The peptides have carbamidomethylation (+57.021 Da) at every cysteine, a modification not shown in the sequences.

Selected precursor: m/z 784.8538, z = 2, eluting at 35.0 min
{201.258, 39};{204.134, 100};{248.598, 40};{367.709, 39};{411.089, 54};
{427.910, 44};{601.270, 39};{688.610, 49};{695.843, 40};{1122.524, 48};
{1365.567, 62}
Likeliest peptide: SFMQEREEAGAEGK
Confidence: 0.60
Next best: none found
What each peak is: 204.134 y2, 1365.567 b12

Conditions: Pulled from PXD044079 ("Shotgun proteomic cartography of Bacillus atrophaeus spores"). Sample origin: Bacillus atrophaeus ATCC 9372. Digestion protease: trypsin. These spectra were measured on Q Exactive HF.